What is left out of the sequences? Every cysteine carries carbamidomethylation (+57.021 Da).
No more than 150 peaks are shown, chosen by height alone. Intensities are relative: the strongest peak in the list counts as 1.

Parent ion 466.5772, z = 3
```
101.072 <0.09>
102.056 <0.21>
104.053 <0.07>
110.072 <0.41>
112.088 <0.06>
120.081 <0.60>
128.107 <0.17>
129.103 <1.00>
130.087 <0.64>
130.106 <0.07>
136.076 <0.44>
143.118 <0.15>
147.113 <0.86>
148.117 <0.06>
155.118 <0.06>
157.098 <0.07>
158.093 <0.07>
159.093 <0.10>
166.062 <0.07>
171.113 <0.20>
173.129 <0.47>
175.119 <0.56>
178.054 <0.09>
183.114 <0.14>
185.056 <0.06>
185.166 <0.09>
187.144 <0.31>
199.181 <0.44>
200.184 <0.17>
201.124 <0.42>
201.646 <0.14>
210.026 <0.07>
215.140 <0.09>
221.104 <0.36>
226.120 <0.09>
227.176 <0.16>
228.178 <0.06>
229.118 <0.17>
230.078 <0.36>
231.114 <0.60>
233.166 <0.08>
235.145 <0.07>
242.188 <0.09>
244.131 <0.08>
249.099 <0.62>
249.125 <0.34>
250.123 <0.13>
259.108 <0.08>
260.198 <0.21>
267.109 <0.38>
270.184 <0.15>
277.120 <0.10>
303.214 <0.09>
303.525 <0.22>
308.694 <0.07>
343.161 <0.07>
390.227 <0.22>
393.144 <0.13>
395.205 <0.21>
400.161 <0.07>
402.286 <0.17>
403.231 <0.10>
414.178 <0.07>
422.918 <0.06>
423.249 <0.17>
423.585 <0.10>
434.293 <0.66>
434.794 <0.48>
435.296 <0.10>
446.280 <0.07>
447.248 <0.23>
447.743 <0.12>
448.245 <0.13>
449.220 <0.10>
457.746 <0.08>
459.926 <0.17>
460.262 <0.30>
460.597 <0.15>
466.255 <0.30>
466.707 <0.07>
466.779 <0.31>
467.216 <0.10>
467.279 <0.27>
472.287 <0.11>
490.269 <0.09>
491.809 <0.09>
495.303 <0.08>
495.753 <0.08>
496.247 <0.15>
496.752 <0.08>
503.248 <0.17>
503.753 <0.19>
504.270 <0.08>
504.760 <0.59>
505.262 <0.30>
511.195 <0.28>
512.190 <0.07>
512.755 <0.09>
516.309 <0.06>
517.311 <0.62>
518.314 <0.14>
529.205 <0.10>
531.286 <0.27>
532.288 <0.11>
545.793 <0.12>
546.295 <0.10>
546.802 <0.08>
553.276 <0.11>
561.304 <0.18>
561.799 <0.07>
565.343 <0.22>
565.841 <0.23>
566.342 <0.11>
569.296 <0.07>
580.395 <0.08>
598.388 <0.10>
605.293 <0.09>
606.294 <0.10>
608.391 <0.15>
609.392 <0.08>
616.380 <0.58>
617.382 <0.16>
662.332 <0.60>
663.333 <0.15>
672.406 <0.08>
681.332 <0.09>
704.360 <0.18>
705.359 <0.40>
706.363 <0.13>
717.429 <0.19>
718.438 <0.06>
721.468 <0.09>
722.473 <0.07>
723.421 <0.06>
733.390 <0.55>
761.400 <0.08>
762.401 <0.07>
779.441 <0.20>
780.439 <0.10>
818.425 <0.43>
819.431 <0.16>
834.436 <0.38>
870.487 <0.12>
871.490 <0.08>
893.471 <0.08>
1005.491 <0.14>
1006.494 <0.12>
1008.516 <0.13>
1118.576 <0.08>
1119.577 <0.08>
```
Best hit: EFIDNYVDVKR
Conf.: firm
Alternative assignments: none close
Mods: none
Elemental formula: C63H96N16O20
Mass error: +7.9 ppm
Explained intensity: 24%
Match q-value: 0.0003
Source protein: Glutamine synthetase (glnA, A0ABT6TCY0)
Protein positions: 443-453
Measured neutral mass: 1396.710 Da
Order not shown by the fragments: E1-F2
Peak labels: 175.119 -> y1 +R, 303.214 -> y2 +K, 402.286 -> y3 +V, 201.646 -> y3++, 517.311 -> y4 +D, 616.380 -> y5 +V, 308.694 -> y5++, 779.441 -> y6 +Y, 390.227 -> y6++, 447.248 -> y7++ +N, 1008.516 -> y8 +D, 504.760 -> y8++, 561.304 -> y9++ +I, 277.120 -> b2 +EF, 158.093 -> y1-NH3, 495.753 -> y8-H2O++, 496.247 -> y8-NH3++, 259.108 -> b2-H2O, 102.056 -> a1, 249.125 -> a2, 343.161 -> int. IDN, 393.144 -> int. DNY, 112.088 -> imm(R-NH3), 120.081 -> imm(F), 136.076 -> imm(Y), 496.752 -> y8-NH3++ isotope, 505.262 -> y8++ isotope, 518.314 -> y4 isotope, 617.382 -> y5 isotope, 780.439 -> y6 isotope

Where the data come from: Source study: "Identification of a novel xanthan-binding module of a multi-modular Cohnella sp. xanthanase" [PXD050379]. This sample is of Cohnella sp. origin. Experimental condition: strain: 56 VKM B-36720; genome: JAZDQE000000000; material: culture supernatant (secretome); extract: in-gel tryptic digest. Protease for the digest: trypsin. How were the spectra acquired? On Q Exactive HF, using HCD.